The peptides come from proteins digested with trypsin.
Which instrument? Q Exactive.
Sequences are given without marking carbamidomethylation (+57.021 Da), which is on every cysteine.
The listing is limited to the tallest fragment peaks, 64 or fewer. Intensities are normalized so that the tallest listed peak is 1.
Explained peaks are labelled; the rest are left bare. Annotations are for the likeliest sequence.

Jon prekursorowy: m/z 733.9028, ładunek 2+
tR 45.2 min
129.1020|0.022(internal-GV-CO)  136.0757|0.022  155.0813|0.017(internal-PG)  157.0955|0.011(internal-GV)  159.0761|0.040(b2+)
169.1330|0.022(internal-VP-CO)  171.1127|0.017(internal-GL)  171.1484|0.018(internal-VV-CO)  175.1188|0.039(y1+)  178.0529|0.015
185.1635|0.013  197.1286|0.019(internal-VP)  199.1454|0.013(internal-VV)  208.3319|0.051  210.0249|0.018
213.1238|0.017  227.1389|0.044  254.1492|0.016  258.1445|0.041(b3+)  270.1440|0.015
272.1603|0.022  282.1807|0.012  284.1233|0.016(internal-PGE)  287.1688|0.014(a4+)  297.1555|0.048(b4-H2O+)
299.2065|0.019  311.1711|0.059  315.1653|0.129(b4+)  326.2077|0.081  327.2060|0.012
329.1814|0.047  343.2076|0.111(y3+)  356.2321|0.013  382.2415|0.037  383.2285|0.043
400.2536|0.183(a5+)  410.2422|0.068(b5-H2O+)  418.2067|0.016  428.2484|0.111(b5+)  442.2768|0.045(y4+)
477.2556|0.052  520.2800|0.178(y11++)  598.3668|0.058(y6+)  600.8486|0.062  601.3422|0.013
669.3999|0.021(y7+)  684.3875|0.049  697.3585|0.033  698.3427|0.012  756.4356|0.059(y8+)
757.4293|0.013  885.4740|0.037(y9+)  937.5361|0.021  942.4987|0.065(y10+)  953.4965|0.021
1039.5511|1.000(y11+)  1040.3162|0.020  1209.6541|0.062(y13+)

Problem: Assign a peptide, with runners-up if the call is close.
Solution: TGVGLPGESAGVVPAR - 0.99

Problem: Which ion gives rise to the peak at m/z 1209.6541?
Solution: Ion y13+ is the peak at m/z 1209.6541: the last 13 residues (GLPGESAGVVPAR), charge 1+.

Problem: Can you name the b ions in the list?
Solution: b2, b3, b4 and b5.